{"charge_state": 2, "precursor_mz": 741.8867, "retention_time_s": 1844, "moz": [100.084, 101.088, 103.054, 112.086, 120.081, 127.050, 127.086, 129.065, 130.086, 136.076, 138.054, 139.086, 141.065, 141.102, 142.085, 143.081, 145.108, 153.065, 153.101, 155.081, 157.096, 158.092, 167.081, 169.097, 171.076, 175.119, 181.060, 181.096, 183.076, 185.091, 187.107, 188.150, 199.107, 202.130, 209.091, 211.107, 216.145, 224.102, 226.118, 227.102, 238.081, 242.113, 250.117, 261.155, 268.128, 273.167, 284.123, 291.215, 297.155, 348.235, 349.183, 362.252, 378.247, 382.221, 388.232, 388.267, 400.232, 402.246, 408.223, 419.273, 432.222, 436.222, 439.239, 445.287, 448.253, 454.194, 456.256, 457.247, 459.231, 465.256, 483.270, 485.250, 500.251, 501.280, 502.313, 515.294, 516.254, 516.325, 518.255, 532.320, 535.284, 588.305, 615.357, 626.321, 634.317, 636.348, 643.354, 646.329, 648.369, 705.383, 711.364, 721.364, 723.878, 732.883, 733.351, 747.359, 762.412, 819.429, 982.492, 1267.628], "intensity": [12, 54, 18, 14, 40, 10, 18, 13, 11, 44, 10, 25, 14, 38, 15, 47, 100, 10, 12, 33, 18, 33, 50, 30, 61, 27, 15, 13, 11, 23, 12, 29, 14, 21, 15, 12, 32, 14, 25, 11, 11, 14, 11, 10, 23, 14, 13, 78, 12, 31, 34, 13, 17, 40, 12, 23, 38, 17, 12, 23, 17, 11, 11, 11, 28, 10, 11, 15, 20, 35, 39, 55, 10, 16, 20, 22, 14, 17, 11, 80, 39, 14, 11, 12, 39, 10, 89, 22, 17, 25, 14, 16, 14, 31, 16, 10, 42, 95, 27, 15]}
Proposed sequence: (itraq4)-APSTYGGGLSVSSR
Confidence in the match: 99%
Mods: an iTRAQ 4-plex tag on the N-terminus | Precursor error: -0.5 ppm | Intensity explained: 35% | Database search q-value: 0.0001 | Observed mass: 1481.759 Da | Order not shown by the fragments: P2-S3
Annotation:
cleaved tag: 145.108
y9: 819.429
immonium Y: 136.076
y8: 762.412
b3-H2O: 382.221
y5: 535.284
y13++: 634.317
b4-H2O: 483.270
b3: 400.232
y3: 349.183
y1-NH3: 158.092
b1: 216.145
precursor-H2O++: 732.883
a1: 188.150
y4: 448.253
y1: 175.119
y10: 982.492
y7: 705.383
b5-H2O: 646.329
y6: 648.369
b4: 501.280
b6: 721.364
y13: 1267.628
immonium R-NH3: 112.086
y5-NH3: 518.255

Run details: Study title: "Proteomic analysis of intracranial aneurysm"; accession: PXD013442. Species of origin: Homo sapiens. Pooled tissue disrupted in liquid nitrogen, lysed in 0.5% SDS/100 mM TEAB, BCA assay; serum pooled and depleted with MARS-14 column; iTRAQ labelling; LC-MS/MS on LTQ Orbitrap. Sample conditions: material: brain vessel tissue; groups in itraq mix: control and three intracranial aneurysm subgroups (pooled). Protease used: trypsin. For these measurements the instrument was LTQ Orbitrap and fragmentation was done by HCD.